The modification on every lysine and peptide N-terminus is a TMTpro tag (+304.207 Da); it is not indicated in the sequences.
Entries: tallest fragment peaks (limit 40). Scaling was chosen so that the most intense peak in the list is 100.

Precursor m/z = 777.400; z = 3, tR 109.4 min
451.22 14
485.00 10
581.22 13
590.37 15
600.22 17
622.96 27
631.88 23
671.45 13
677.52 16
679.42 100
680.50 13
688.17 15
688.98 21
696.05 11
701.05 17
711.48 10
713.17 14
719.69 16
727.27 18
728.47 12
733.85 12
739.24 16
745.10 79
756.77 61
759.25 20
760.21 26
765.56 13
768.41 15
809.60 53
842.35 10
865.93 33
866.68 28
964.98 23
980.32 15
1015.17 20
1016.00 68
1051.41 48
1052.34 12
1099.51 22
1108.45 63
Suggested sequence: ATYATSDFTLLELNNAANP [about even, 60%]
Matched peaks: 600.22 = y6, 622.96 = b9-H2O²⁺, 631.88 = b9²⁺, 679.42 = b10-H2O²⁺, 711.48 = b4, 713.17 = y7, 745.10 = b11²⁺, 809.60 = b12²⁺, 842.35 = y8, 865.93 = b13²⁺, 980.32 = b15²⁺, 1016.00 = b16²⁺, 1051.41 = b17²⁺, 1108.45 = b18²⁺

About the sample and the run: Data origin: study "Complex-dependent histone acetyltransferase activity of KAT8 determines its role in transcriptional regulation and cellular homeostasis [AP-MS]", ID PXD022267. The material is from Homo sapiens. Experimental condition: strain: THP-1; material: cells, anti-FLAG immunoprecipitate; treatment: anti-FLAG pull-down; mixed bait: parental, FLAG-KANSL2, FLAG-KANSL3, FLAG-KAT8. The protease used was trypsin. The instrument was Orbitrap Fusion Lumos, and the fragmentation method was CID. Fragment tolerance: 0.5 m/z.